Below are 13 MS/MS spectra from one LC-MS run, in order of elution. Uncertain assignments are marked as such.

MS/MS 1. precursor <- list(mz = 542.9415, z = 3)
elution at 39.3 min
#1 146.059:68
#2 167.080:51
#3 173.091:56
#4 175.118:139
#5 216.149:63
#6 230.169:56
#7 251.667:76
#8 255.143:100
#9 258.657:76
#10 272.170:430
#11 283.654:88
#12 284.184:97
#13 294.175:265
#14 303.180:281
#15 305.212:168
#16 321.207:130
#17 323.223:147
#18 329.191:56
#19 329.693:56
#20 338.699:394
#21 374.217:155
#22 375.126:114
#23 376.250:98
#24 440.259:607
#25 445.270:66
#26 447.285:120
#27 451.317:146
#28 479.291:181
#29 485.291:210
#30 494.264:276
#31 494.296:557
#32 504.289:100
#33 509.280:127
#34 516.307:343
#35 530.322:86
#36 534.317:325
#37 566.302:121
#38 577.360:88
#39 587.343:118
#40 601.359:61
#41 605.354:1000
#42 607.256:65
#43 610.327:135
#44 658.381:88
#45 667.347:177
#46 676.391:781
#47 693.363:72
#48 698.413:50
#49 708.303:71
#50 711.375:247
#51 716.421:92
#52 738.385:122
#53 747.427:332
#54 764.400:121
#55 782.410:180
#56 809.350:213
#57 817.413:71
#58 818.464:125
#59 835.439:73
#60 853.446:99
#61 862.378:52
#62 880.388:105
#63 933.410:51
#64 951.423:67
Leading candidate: [TMTpro]-AASAAAATTS[Phospho]PAPR
Probability: 0.98
Mods: a TMTpro tag on the N-terminus and phosphorylation on S10 | Monoisotopic mass: 1625.8099 Da | Precursor error: -4.4 ppm | Bond coverage: 12 of 13 | Neutral mass: 1625.803 Da
Identified fragments:
- 175.118: y(1)
- 272.170: y(2)
- 440.259: y(4)
- 607.256: y(5)
- 708.303: y(6)
- 809.350: y(7)
- 880.388: y(8)
- 951.423: y(9)
- 376.250: b(1)
- 447.285: b(2)
- 534.317: b(3)
- 605.354: b(4)
- 676.391: b(5)
- 747.427: b(6)
- 818.464: b(7)
- 255.143: y(2)-NH3
- 509.280: y(5)-H3PO4
- 610.327: y(6)-H3PO4
- 711.375: y(7)-H3PO4
- 782.410: y(8)-H3PO4
- 862.378: y(8)-H2O
- 853.446: y(9)-H3PO4
- 933.410: y(9)-H2O
- 516.307: b(3)-H2O
- 587.343: b(4)-H2O
- 658.381: b(5)-H2O
- 577.360: a(4)
- 173.091: AT internal
- 305.212: cleaved tag

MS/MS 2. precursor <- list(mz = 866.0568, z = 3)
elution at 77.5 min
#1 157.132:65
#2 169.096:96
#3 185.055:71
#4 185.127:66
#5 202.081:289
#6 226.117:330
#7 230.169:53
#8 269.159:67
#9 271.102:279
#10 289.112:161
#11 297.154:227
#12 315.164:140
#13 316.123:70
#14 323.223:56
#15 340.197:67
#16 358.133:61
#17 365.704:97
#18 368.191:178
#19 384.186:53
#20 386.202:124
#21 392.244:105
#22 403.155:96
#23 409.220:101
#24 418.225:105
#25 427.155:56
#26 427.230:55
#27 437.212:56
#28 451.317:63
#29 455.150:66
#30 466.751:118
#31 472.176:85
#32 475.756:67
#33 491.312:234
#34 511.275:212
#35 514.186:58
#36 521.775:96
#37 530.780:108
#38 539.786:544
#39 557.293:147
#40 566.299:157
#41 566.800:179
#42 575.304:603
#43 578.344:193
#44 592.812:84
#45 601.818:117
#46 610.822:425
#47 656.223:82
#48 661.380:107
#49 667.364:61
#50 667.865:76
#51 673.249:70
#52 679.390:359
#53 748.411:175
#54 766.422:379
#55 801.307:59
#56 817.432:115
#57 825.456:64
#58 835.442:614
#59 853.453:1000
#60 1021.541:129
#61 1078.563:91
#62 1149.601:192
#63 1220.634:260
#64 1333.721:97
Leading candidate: [TMTpro]-SVSTSSPAGAAIASTSGASNNSSS[Phospho]N
Probability: 0.85
Alternative assignments: [TMTpro]-SVSTSSPAGAAIASTSGASNNSS[Phospho]SN 0.05
The site of the modification is ambiguous.
Mods: a TMTpro tag on the N-terminus and phosphorylation on S24 | Monoisotopic mass: 2595.1622 Da | Precursor error: -5.2 ppm | Bond coverage: 11 of 24 | Neutral mass: 2595.149 Da
Identified fragments for the leading candidate:
- 392.244: b(1)
- 491.312: b(2)
- 578.344: b(3)
- 679.390: b(4)
- 766.422: b(5)
- 853.453: b(6)
- 1021.541: b(8)
- 1078.563: b(9)
- 1149.601: b(10)
- 1220.634: b(11)
- 1333.721: b(12)
- 202.081: y(2)-H3PO4
- 289.112: y(3)-H3PO4
- 661.380: b(4)-H2O
- 748.411: b(5)-H2O
- 835.442: b(6)-H2O
- 825.456: a(6)
- 157.132: AI-CO internal
- 169.096: PA internal
- 185.127: AI internal
- 226.117: PAG internal
- 297.154: PAGA internal
- 316.123: SNN internal
- 368.191: PAGAA internal
- 403.155: SNNS internal

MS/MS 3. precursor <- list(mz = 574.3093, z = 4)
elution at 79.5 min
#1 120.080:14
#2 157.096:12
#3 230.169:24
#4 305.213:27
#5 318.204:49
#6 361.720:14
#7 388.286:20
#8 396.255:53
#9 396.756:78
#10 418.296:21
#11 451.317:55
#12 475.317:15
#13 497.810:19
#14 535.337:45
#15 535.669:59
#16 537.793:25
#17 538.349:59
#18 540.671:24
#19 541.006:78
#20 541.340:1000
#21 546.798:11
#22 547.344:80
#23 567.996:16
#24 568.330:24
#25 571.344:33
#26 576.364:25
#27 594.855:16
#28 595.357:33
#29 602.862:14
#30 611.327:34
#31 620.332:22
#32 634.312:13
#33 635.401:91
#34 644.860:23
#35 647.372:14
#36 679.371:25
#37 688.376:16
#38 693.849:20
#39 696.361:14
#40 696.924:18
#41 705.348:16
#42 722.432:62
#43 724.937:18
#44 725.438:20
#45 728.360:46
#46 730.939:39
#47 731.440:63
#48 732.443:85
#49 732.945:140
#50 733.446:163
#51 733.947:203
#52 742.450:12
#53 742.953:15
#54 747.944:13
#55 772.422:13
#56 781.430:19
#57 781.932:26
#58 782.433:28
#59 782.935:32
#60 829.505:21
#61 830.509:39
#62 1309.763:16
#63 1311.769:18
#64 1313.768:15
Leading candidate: [TMTpro]-K[TMTpro]STS[Phospho]FM[Oxidation]SVSPSK[TMTpro]
Probability: 0.40
Alternative assignments: [TMTpro]-K[TMTpro]S[Phospho]TSFM[Oxidation]SVSPSK[TMTpro] 0.35; [TMTpro]-K[TMTpro]ST[Phospho]SFM[Oxidation]SVSPSK[TMTpro] 0.20
The site of the modification is ambiguous.
Neutral mass: 2293.208 Da
Identified fragments for the leading candidate:
- 451.317: y(1)
- 538.349: y(2)
- 635.401: y(3)
- 318.204: y(3)++
- 722.432: y(4)
- 361.720: y(4)++
- 546.798: b(4)++
- 620.332: b(5)++
- 693.849: b(6)++
- 497.810: b(4)-H3PO4++
- 537.793: b(4)-H2O++
- 571.344: b(5)-H3PO4++
- 611.327: b(5)-H2O++
- 644.860: b(6)-H3PO4++
- 688.376: b(7)-H3PO4++
- 728.360: b(7)-H2O++
- 781.430: b(9)-H3PO4++
- 120.080: imm F
- 305.213: cleaved tag
- 781.932: b(9)-H3PO4++ isotope
- 782.433: b(9)-H3PO4++ 2nd isotope
- 782.935: b(9)-H3PO4++ 3rd isotope

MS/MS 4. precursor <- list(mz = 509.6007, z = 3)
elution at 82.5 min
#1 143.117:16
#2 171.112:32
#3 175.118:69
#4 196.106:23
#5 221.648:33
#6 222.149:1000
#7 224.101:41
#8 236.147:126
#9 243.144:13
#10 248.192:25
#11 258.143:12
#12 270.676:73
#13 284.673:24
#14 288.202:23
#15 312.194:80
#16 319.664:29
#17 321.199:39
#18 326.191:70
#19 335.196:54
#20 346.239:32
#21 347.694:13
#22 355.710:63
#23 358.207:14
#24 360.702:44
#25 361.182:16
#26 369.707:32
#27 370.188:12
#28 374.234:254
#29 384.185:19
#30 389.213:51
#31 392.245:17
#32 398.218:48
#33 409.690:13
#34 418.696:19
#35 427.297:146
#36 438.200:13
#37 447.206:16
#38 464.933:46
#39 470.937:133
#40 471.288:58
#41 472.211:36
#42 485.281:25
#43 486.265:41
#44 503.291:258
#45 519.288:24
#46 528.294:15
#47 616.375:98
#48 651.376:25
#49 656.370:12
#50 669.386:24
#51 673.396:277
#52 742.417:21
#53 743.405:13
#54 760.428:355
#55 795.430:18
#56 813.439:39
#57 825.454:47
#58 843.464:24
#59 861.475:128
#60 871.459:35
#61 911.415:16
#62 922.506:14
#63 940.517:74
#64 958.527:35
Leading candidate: [TMTpro]-S[Phospho]PPTSGLQSLR
Probability: 0.99
Mods: a TMTpro tag on the N-terminus and phosphorylation on S1 | Monoisotopic mass: 1525.7826 Da | Precursor error: -1.5 ppm | Bond coverage: 9 of 10 | Neutral mass: 1525.780 Da
Identified fragments:
- 175.118: y(1)
- 288.202: y(2)
- 503.291: y(4)
- 616.375: y(5)
- 673.396: y(6)
- 760.428: y(7)
- 861.475: y(8)
- 958.527: y(9)
- 528.294: y(10)++
- 472.211: b(1)
- 911.415: b(6)
- 358.207: y(3)-NH3
- 485.281: y(4)-H2O
- 486.265: y(4)-NH3
- 243.144: y(4)-H2O++
- 656.370: y(6)-NH3
- 742.417: y(7)-H2O
- 743.405: y(7)-NH3
- 843.464: y(8)-H2O
- 940.517: y(9)-H2O
- 519.288: y(10)-H2O++
- 471.288: b(2)-H3PO4
- 669.386: b(4)-H3PO4
- 813.439: b(6)-H3PO4
- 258.143: SGL internal

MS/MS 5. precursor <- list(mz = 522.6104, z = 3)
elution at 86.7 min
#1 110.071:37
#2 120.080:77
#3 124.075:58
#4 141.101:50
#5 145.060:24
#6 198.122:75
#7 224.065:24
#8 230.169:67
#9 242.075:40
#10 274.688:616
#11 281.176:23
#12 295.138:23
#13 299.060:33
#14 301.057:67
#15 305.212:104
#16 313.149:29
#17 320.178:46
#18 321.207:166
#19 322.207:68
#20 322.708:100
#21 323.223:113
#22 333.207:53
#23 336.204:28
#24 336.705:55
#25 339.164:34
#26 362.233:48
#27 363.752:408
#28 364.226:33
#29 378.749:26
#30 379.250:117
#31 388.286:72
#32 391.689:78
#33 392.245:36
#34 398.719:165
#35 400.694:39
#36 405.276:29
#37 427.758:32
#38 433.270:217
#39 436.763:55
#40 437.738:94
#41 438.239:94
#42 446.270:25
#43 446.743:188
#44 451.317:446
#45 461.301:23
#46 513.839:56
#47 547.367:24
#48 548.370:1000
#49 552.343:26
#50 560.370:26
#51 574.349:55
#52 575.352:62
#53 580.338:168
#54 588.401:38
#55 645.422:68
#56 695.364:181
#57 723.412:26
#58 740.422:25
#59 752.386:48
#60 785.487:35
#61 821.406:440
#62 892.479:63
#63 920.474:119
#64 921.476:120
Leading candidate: [TMTpro]-GAFDGS[Phospho]VPK[TMTpro]
Probability: 0.99
Mods: a TMTpro tag on the N-terminus, phosphorylation on S6 and a TMTpro tag on K9 | Monoisotopic mass: 1564.8148 Da | Precursor error: -3.4 ppm | Bond coverage: 7 of 8 | Neutral mass: 1564.809 Da
Identified fragments:
- 451.317: y(1)
- 548.370: y(2)
- 274.688: y(2)++
- 362.233: b(1)
- 433.270: b(2)
- 580.338: b(3)
- 695.364: b(4)
- 752.386: b(5)
- 398.719: y(4)-H2O++
- 821.406: b(6)-H3PO4
- 920.474: b(7)-H3PO4
- 405.276: a(2)
- 552.343: a(3)
- 120.080: imm F
- 305.212: cleaved tag
- 921.476: b(7)-H3PO4 isotope

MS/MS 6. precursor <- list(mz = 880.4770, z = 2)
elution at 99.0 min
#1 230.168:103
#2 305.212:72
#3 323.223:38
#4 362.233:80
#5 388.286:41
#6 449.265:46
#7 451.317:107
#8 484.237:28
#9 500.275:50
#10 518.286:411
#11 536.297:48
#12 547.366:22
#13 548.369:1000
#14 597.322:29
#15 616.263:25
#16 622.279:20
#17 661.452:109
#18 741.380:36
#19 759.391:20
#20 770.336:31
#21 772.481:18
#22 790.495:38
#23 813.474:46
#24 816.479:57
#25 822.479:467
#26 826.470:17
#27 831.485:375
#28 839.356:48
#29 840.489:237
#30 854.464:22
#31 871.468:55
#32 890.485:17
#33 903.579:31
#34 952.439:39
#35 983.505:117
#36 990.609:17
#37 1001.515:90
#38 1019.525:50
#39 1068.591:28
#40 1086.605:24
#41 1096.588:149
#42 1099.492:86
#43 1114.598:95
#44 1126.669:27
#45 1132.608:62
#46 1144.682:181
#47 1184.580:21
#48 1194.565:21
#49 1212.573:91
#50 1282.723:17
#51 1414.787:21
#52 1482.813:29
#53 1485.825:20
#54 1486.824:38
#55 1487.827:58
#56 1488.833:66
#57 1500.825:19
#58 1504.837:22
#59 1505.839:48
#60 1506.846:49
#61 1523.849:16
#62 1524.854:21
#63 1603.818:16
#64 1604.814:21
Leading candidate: [TMTpro]-GSS[Phospho]PGSLEIPK[TMTpro]
Probability: 0.99
Mods: a TMTpro tag on the N-terminus, phosphorylation on S3 and a TMTpro tag on K11 | Monoisotopic mass: 1758.9414 Da | Precursor error: -1.1 ppm | Bond coverage: 9 of 10 | Neutral mass: 1758.939 Da
Identified fragments:
- 451.317: y(1)
- 548.369: y(2)
- 661.452: y(3)
- 790.495: y(4)
- 903.579: y(5)
- 990.609: y(6)
- 1144.682: y(8)
- 362.233: b(1)
- 449.265: b(2)
- 616.263: b(3)
- 770.336: b(5)
- 1099.492: b(8)
- 1212.573: b(9)
- 772.481: y(4)-H2O
- 1126.669: y(8)-H2O
- 518.286: b(3)-H3PO4
- 759.391: b(6)-H3PO4
- 839.356: b(6)-H2O
- 952.439: b(7)-H2O
- 1001.515: b(8)-H3PO4
- 1114.598: b(9)-H3PO4
- 1194.565: b(9)-H2O
- 1184.580: a(9)
- 831.485: precursor-H3PO4++
- 871.468: precursor-H2O++
- 484.237: PGSLE internal
- 597.322: PGSLEI internal
- 305.212: cleaved tag

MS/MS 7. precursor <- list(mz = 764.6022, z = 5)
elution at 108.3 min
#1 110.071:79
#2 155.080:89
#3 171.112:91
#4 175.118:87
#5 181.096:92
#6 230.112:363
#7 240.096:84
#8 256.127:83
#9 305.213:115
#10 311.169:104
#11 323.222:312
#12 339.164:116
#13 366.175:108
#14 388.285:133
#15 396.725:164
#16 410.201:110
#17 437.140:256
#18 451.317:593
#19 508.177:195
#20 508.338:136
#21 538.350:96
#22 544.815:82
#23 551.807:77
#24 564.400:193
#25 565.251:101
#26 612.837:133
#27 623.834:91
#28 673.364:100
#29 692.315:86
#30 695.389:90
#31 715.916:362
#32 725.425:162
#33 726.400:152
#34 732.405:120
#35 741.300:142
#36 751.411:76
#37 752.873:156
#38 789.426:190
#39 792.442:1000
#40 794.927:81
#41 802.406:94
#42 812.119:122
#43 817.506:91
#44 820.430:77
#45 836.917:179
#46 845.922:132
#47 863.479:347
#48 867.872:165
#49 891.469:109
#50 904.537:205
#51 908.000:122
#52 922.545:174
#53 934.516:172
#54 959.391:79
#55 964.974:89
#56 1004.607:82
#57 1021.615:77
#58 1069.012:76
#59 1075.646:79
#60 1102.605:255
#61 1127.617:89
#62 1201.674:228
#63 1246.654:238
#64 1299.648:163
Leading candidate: [TMTpro]-AHSS[Phospho]PASLQLGAVSPGTLTASGVVSGPAAAPAAQHLR
Probability: 0.50
Alternative assignments: [TMTpro]-AHS[Phospho]SPASLQLGAVSPGTLTASGVVSGPAAAPAAQHLR 0.25; [TMTpro]-AHSSPAS[Phospho]LQLGAVSPGTLTASGVVSGPAAAPAAQHLR 0.05
The site of the modification is ambiguous.
Neutral mass: 3817.975 Da
Identified fragments for the leading candidate:
- 175.118: y(1)
- 695.389: y(6)
- 792.442: y(7)
- 396.725: y(7)++
- 863.479: y(8)
- 934.516: y(9)
- 1102.605: y(11)
- 551.807: y(11)++
- 1246.654: y(13)
- 623.834: y(13)++
- 673.364: y(14)++
- 751.411: y(16)++
- 794.927: y(17)++
- 752.873: b(12)++
- 802.406: b(13)++
- 845.922: b(14)++
- 836.917: b(14)-H2O++
- 964.974: b(17)-NH3++
- 256.127: PAS internal
- 311.169: PAAA internal
- 110.071: imm H
- 305.213: cleaved tag

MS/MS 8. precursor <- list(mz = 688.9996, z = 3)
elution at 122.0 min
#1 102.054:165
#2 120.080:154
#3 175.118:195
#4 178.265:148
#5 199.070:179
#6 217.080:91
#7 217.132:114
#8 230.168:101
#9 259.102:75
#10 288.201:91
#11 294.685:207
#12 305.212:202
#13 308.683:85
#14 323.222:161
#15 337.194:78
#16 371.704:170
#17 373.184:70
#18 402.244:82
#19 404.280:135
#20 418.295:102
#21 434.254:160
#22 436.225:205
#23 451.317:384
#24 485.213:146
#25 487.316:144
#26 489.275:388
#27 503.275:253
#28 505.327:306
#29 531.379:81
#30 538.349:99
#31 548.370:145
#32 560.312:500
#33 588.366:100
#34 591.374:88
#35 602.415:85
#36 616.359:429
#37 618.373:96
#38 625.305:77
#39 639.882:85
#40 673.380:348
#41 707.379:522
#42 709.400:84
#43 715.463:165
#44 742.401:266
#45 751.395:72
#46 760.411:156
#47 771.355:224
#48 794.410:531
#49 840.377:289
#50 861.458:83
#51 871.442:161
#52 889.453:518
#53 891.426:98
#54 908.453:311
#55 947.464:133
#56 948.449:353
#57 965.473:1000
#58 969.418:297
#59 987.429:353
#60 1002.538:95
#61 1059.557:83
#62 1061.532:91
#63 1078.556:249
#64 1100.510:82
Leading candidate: [TMTpro]-ES[Phospho]IGSELGNSFASNIR
Probability: 0.99
Mods: a TMTpro tag on the N-terminus and phosphorylation on S2 | Monoisotopic mass: 2063.9850 Da | Precursor error: -3.9 ppm | Bond coverage: 12 of 15 | Neutral mass: 2063.977 Da
Identified fragments:
- 175.118: y(1)
- 288.201: y(2)
- 402.244: y(3)
- 489.275: y(4)
- 560.312: y(5)
- 707.379: y(6)
- 794.410: y(7)
- 908.453: y(8)
- 965.473: y(9)
- 1078.556: y(10)
- 434.254: b(1)
- 771.355: b(4)
- 987.429: b(6)
- 1100.510: b(7)
- 891.426: y(8)-NH3
- 947.464: y(9)-H2O
- 948.449: y(9)-NH3
- 1061.532: y(10)-NH3
- 503.275: b(2)-H3PO4
- 616.359: b(3)-H3PO4
- 673.380: b(4)-H3PO4
- 760.411: b(5)-H3PO4
- 840.377: b(5)-H2O
- 889.453: b(6)-H3PO4
- 969.418: b(6)-H2O
- 1002.538: b(7)-H3PO4
- 1059.557: b(8)-H3PO4
- 199.070: SE-H2O internal
- 217.080: SE internal
- 259.102: GNS internal
- 102.054: imm E
- 120.080: imm F
- 305.212: cleaved tag

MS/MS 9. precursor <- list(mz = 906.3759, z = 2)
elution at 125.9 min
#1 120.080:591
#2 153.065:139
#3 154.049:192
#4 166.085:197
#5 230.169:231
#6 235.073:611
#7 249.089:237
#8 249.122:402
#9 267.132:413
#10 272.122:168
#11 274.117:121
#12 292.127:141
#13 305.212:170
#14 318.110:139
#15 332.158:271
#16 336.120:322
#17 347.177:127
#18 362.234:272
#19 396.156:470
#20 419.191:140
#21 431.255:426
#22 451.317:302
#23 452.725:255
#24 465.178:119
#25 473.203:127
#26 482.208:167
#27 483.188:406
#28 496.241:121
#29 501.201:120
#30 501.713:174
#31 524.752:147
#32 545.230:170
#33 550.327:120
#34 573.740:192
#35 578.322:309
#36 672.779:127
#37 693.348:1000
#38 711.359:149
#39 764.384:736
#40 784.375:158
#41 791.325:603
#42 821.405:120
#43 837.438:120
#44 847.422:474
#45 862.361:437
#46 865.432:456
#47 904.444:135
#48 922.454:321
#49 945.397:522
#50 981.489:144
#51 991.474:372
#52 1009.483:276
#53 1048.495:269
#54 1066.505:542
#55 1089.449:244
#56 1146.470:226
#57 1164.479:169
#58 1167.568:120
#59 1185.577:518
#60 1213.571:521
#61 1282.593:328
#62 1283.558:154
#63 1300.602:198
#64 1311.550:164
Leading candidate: [TMTpro]-GS[Phospho]FDATGSGFSM[Oxidation]TF
Probability: 0.99
Mods: a TMTpro tag on the N-terminus, phosphorylation on S2 and oxidation on M12 | Monoisotopic mass: 1810.7446 Da | Precursor error: -4.0 ppm | Bond coverage: 7 of 13 | Neutral mass: 1810.737 Da | Peptide ends: one end was not made by the enzyme
Identified fragments:
- 166.085: y(1)
- 267.132: y(2)
- 501.201: y(4)
- 362.234: b(1)
- 791.325: b(4)
- 862.361: b(5)
- 1164.479: b(9)
- 1311.550: b(10)
- 249.122: y(2)-H2O
- 396.156: y(3)-H2O
- 483.188: y(4)-H2O
- 431.255: b(2)-H3PO4
- 578.322: b(3)-H3PO4
- 693.348: b(4)-H3PO4
- 764.384: b(5)-H3PO4
- 865.432: b(6)-H3PO4
- 945.397: b(6)-H2O
- 922.454: b(7)-H3PO4
- 1009.483: b(8)-H3PO4
- 1089.449: b(8)-H2O
- 1066.505: b(9)-H3PO4
- 1146.470: b(9)-H2O
- 1213.571: b(10)-H3PO4
- 1300.602: b(11)-H3PO4
- 1283.558: a(10)
- 235.073: SM[Oxidation] internal
- 249.089: M[Oxidation]T internal
- 274.117: SGF-H2O internal
- 292.127: SGF internal
- 318.110: SM[Oxidation]T-H2O internal
- 336.120: SM[Oxidation]T internal
- 120.080: imm F
- 305.212: cleaved tag

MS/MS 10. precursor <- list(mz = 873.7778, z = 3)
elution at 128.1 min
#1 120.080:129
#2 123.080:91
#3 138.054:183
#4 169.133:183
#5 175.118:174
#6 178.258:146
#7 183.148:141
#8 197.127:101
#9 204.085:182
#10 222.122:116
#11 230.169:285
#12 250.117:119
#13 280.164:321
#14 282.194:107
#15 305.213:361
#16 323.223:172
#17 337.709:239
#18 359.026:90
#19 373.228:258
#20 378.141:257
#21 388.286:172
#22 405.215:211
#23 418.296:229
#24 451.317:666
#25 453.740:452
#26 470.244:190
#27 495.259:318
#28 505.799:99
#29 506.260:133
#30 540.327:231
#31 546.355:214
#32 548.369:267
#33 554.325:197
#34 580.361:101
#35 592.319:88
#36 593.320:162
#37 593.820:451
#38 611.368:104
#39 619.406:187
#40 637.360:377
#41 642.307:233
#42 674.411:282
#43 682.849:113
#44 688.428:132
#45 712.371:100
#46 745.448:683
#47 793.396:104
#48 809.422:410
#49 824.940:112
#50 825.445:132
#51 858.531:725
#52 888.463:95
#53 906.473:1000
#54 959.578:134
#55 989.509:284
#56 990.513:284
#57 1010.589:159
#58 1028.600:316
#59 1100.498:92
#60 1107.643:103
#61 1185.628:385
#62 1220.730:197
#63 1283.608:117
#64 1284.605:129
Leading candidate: [TMTpro]-IQQALTS[Phospho]PLPVT[Phospho]PPLEGTHR
Probability: 0.95
Mods: a TMTpro tag on the N-terminus, phosphorylation on S7 and phosphorylation on T12 | Monoisotopic mass: 2618.3195 Da | Precursor error: -3.0 ppm | Bond coverage: 12 of 19 | Neutral mass: 2618.312 Da
Identified fragments:
- 175.118: y(1)
- 470.244: y(4)
- 712.371: y(6)
- 809.422: y(7)
- 405.215: y(7)++
- 906.473: y(8)
- 453.740: y(8)++
- 1283.608: y(11)
- 642.307: y(11)++
- 418.296: b(1)
- 546.355: b(2)
- 674.411: b(3)
- 745.448: b(4)
- 858.531: b(5)
- 959.578: b(6)
- 888.463: y(8)-H2O
- 989.509: y(9)-H3PO4
- 495.259: y(9)-H3PO4++
- 1185.628: y(11)-H3PO4
- 593.320: y(11)-H3PO4++
- 1028.600: b(7)-H3PO4
- 169.133: PV-CO internal
- 197.127: PV internal
- 378.141: S[Phospho]PL internal
- 305.213: cleaved tag
- 990.513: y(9)-H3PO4 isotope
- 1284.605: y(11) isotope

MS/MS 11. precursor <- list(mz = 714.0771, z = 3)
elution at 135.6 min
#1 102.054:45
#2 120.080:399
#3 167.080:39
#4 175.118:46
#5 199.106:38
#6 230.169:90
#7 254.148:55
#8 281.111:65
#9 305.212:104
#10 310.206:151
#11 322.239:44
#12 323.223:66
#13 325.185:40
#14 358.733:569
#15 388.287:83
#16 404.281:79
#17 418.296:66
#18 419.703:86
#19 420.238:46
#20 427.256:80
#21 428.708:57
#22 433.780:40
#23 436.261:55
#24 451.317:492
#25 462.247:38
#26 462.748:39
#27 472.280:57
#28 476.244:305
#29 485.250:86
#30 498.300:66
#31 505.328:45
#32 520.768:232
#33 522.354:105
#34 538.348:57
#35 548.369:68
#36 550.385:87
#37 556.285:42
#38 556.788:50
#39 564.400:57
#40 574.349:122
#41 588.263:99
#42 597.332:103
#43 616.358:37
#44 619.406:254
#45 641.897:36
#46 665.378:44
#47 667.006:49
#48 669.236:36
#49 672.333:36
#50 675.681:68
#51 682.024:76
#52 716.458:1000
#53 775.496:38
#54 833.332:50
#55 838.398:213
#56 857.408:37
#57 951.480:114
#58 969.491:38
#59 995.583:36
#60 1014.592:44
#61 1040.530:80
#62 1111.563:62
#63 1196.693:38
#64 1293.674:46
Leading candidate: [TMTpro]-VTS[Phospho]PSLAALSLPPAK[TMTpro]
Probability: 0.98
Mods: a TMTpro tag on the N-terminus, phosphorylation on S3 and a TMTpro tag on K15 | Monoisotopic mass: 2139.2202 Da | Precursor error: -5.0 ppm | Bond coverage: 9 of 14 | Neutral mass: 2139.209 Da
Identified fragments:
- 451.317: y(1)
- 522.354: y(2)
- 619.406: y(3)
- 310.206: y(3)++
- 716.458: y(4)
- 358.733: y(4)++
- 404.281: b(1)
- 505.328: b(2)
- 969.491: b(6)
- 1040.530: b(7)
- 1111.563: b(8)
- 574.349: b(3)-H3PO4
- 838.398: b(5)-H2O
- 951.480: b(6)-H2O
- 1293.674: b(10)-H2O
- 305.212: cleaved tag

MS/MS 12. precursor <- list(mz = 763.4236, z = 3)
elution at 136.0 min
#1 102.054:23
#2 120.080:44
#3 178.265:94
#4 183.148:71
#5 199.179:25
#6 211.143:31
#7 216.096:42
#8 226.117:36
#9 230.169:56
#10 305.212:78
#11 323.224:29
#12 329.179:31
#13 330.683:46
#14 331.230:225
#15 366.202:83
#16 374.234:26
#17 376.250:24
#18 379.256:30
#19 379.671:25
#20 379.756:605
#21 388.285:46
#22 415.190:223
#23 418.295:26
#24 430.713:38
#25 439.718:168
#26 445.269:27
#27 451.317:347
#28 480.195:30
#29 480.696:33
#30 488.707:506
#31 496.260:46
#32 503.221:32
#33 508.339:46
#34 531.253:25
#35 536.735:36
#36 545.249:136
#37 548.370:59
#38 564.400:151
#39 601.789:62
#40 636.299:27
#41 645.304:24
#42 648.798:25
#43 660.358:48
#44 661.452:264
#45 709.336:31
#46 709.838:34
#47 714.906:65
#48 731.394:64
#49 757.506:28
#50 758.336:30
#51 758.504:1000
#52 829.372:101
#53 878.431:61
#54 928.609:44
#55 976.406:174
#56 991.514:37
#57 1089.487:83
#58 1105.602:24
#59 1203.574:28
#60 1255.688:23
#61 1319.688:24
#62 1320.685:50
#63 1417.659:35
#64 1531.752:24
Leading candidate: [TMTpro]-AS[Phospho]TNAM[Oxidation]LISAGLPPLK[TMTpro]
Probability: 0.80
Alternative assignments: [TMTpro]-AST[Phospho]NAM[Oxidation]LISAGLPPLK[TMTpro] 0.15
The site of the modification is ambiguous.
Neutral mass: 2287.249 Da
Identified fragments for the leading candidate:
- 451.317: y(1)
- 564.400: y(2)
- 661.452: y(3)
- 331.230: y(3)++
- 758.504: y(4)
- 379.756: y(4)++
- 928.609: y(6)
- 376.250: b(1)
- 758.336: b(4)
- 829.372: b(5)
- 976.406: b(6)
- 1089.487: b(7)
- 1417.659: b(11)
- 445.269: b(2)-H3PO4
- 660.358: b(4)-H3PO4
- 731.394: b(5)-H3PO4
- 878.431: b(6)-H3PO4
- 991.514: b(7)-H3PO4
- 1319.688: b(11)-H3PO4
- 183.148: LP-CO internal
- 211.143: LP internal
- 216.096: TN internal
- 329.179: ISAG internal
- 305.212: cleaved tag

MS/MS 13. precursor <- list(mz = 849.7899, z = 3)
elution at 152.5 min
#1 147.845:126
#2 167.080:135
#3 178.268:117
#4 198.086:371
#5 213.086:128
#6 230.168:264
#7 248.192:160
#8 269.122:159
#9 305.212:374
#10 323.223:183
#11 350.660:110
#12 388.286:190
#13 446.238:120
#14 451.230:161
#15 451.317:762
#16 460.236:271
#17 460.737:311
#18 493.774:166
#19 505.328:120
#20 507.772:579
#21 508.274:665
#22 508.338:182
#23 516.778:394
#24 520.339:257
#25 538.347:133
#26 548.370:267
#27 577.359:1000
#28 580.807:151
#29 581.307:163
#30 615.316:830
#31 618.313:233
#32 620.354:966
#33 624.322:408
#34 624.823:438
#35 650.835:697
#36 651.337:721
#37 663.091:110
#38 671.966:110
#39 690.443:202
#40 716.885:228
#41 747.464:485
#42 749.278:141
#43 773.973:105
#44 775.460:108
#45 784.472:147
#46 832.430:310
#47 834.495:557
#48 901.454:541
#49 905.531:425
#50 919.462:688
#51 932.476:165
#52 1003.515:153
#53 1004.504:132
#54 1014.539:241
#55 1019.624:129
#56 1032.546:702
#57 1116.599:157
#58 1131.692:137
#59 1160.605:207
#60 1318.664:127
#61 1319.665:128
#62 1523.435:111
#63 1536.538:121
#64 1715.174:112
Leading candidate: [TMTpro]-SIDPDSIQSALLASGLGS[Phospho]K[TMTpro]
Probability: 0.98
Mods: a TMTpro tag on the N-terminus, phosphorylation on S18 and a TMTpro tag on K19 | Monoisotopic mass: 2546.3490 Da | Precursor error: -0.4 ppm | Bond coverage: 12 of 18 | Neutral mass: 2546.348 Da
Identified fragments:
- 451.317: y(1)
- 618.313: y(2)
- 932.476: y(6)
- 1003.515: y(7)
- 1116.599: y(8)
- 505.328: b(2)
- 620.354: b(3)
- 832.430: b(5)
- 919.462: b(6)
- 1032.546: b(7)
- 1160.605: b(8)
- 1318.664: b(10)
- 520.339: y(2)-H3PO4
- 577.359: y(3)-H3PO4
- 690.443: y(4)-H3PO4
- 747.464: y(5)-H3PO4
- 834.495: y(6)-H3PO4
- 905.531: y(7)-H3PO4
- 1131.692: y(9)-H3PO4
- 901.454: b(6)-H2O
- 1014.539: b(7)-H2O
- 213.086: DP internal
- 305.212: cleaved tag
- 1319.665: b(10) isotope

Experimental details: Conditions of this sample: fraction: 7. enzyme=trypsin. Peptides were fragmented with HCD.